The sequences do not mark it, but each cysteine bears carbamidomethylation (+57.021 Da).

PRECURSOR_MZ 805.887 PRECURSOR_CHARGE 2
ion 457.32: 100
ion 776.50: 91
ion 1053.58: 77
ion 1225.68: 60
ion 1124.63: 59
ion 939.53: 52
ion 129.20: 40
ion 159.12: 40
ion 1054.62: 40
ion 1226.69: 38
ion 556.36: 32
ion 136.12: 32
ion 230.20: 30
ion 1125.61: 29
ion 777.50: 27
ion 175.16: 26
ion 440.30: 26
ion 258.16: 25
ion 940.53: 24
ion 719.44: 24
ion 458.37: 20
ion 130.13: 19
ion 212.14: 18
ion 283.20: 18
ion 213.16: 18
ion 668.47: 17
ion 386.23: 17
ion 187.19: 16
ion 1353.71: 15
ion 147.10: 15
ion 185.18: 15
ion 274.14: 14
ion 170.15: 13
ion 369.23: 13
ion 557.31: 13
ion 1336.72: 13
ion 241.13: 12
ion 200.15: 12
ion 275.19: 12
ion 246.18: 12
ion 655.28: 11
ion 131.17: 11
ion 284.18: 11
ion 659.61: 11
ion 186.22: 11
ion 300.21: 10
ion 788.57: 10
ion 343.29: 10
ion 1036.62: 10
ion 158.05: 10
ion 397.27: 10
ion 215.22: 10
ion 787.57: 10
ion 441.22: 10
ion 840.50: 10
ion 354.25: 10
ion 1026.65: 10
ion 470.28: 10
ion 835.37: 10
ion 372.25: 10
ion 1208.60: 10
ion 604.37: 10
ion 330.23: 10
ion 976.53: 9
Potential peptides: {"WAQTANYGYVPNAR": 0.99}
Modifications: none; Calculated monoisotopic mass: 1609.7637 Da; Matched intensity: 67%; Backbone bonds with an ion: 11 of 13; Protein's organism: Exaiptasia diaphana; Neutral mass: 1609.759 Da; Residues whose order the peaks leave open: W1-A2, P11-N12
Fragment matches:
immonium Y 136.12
y1 175.16
a2 230.20
y2 246.18
b2 258.16
y3-NH3 343.29
b3-NH3 369.23
b3 386.23
y4-NH3 440.30
y4-NH3 isotope 441.22
y4 457.32
y4 isotope 458.37
b4-NH3 470.28
y5 556.36
y5 isotope 557.31
b6-NH3 655.28
y6 719.44
y7 776.50
y7 isotope 777.50
b7 835.37
y8 939.53
y8 isotope 940.53
y9 1053.58
y9 isotope 1054.62
y10 1124.63
y10 isotope 1125.61
y11-NH3 1208.60
y11 1225.68
y11 isotope 1226.69
y12-NH3 1336.72
y12 1353.71

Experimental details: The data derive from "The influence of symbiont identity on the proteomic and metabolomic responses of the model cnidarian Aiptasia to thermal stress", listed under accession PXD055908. organism=Exaiptasia diaphana. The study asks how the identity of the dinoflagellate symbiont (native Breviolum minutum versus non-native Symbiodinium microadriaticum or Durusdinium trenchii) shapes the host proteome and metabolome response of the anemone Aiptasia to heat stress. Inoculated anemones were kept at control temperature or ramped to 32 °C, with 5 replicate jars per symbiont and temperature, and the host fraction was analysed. The sample: material: host tissue fraction (symbionts removed). Peptides were generated by digestion with trypsin. Run on Orbitrap Fusion Lumos, fragmented with HCD. Expect fragment mass errors of up to 0.5 m/z.